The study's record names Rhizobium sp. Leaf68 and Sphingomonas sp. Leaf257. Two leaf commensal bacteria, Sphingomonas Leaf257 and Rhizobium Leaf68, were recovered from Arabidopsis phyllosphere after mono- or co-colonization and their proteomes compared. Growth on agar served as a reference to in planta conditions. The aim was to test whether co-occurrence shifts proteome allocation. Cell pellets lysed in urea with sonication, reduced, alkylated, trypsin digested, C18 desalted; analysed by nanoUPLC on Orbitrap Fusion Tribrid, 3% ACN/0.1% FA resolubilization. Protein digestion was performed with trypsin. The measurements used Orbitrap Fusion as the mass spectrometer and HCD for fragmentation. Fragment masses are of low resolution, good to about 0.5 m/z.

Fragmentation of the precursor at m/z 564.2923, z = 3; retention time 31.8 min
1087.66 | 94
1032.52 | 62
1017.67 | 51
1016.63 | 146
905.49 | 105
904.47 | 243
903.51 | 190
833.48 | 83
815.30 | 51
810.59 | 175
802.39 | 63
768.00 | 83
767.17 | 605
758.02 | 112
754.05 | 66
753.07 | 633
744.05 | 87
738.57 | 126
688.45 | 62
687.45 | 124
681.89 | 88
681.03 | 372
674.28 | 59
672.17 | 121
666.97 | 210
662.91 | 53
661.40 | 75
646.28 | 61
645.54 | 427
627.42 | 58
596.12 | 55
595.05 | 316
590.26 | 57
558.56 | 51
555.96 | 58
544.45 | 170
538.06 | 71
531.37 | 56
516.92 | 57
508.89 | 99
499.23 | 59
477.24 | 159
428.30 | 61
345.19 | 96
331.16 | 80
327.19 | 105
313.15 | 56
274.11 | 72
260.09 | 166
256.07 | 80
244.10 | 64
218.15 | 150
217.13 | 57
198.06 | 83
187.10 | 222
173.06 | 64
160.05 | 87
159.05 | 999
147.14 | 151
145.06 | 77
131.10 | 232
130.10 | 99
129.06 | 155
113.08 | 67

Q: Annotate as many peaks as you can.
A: 147.14 = y1, 218.15 = y2, 477.24 = y5, 590.26 = y6, 661.40 = y7, 833.48 = y9, 904.47 = y10, 1032.52 = y11, 516.92 = y11++, 345.19 = y11+++, 666.97 = y14++, 753.07 = y16++, 802.39 = y17++, 187.10 = b2, 244.10 = b3, 531.37 = b6, 129.06 = y1-H2O, 744.05 = y16-H2O++, 159.05 = a2, 331.16 = a4 or y7++, 905.49 = y10 13C

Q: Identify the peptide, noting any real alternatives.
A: SVGDTAKKAGDAISGDAK
Conf.: 99%

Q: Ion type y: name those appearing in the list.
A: y1, y2, y5, y6, y7, y9, y10, y11, y14, y16 and y17.

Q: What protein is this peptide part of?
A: Uncharacterized protein (N4G62_10905, A0ABU5LS42, Sphingomonas sanguinis), residues 67 to 84 (other genes whose proteins hold it: 2).